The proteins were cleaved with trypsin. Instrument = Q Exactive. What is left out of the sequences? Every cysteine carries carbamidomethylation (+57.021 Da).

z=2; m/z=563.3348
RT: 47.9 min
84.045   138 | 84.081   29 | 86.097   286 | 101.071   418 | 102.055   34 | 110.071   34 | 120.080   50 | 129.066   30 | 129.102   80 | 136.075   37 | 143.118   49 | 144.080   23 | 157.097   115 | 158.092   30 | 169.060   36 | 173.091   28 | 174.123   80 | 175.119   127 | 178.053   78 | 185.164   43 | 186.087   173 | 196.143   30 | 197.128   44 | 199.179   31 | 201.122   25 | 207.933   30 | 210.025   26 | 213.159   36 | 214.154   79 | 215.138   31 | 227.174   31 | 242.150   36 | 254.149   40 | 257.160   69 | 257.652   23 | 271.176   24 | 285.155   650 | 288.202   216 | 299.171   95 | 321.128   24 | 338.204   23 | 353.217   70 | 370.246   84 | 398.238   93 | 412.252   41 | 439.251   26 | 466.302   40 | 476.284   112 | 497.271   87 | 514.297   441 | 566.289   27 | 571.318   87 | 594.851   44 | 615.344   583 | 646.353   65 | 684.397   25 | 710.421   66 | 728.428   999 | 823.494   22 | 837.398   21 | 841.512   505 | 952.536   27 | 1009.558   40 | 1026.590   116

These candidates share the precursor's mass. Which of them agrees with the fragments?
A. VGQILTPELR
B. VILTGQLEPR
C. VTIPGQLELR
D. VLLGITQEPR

Answer: A, VGQILTPELR. The counts of b and y ions that match are 10 for A, 4 for B, 4 for C and 3 for D.

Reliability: 99%
Matched peaks: y1+ +R 175.119 | y2+ +L 288.202 | y4+ +PE 514.297 | y5+ +T 615.344 | y6+ +L 728.428 | y7+ +I 841.512 | y9+ +GQ 1026.590 | b2+ +VG 157.097 | b3+ +Q 285.155 | b4+ +I 398.238 | y1-NH3+ 158.092 | y2-NH3+ 271.176 | y4-NH3+ 497.271 | y5-H2O++ 299.171 | y6-H2O+ 710.421 | y7-H2O+ 823.494 | y7-H2O++ 412.252 | y8-NH3+ 952.536 | y8-H2O++ 476.284 | y9-NH3+ 1009.558 | a2+ 129.102 | a3+ 257.160 | a4+ 370.246 | internal GQ 186.087 | internal LT-H2O 197.128 | internal IL-CO 199.179 | internal QI-CO 214.154 | internal LT 215.138 | internal IL 227.174 | internal QI 242.150 | immonium E-H2O 84.045 | immonium L/I 86.097 | immonium Q 101.071 | immonium E 102.055